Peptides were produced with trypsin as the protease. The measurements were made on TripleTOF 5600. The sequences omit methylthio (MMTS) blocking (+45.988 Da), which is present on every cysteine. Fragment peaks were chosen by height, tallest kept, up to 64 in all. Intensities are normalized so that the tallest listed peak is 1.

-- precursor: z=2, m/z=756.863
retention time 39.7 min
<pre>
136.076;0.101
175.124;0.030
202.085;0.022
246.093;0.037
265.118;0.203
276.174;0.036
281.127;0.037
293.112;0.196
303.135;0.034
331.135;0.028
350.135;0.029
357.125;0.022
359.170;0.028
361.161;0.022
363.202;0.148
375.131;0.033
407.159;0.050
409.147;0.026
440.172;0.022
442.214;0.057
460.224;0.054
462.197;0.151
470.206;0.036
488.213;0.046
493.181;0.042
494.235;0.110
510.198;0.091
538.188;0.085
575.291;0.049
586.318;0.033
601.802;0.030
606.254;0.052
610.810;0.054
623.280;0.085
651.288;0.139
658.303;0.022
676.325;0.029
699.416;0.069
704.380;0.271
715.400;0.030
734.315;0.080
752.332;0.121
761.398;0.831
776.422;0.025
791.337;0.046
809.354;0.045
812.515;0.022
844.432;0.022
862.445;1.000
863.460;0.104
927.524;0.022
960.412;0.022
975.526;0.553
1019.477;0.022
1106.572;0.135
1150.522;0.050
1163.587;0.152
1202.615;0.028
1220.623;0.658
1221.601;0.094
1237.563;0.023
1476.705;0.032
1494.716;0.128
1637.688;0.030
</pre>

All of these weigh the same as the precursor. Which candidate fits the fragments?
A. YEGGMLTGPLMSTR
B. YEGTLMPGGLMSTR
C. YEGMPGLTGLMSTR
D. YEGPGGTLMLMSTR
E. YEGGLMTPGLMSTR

A

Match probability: 99%
Explained peaks: 136.076 is Imm-Y; 175.124 is y1+; 246.093 is internal GGM; 265.118 is a2+; 276.174 is y2+; 293.112 is b2+; 350.135 is b3+; 359.170 is internal GGML; 363.202 is y3+; 375.131 is internal EGGM; 407.159 is b4+; 494.235 is y4+; 510.198 is a5+; 538.188 is b5+; 601.802 is y12-H2O++; 610.810 is y12++; 623.280 is a6+; 651.288 is b6+; 704.380 is y6+; 734.315 is b7-H2O+; 752.332 is b7+; 761.398 is y7+; 791.337 is b8-H2O+; 809.354 is b8+; 844.432 is y8-H2O+; 862.445 is y8+; 863.460 is y8+ 13C; 975.526 is y9+; 1019.477 is b10+; 1106.572 is y10+; 1150.522 is b11+; 1163.587 is y11+; 1202.615 is y12-H2O+; 1220.623 is y12+; 1237.563 is b12+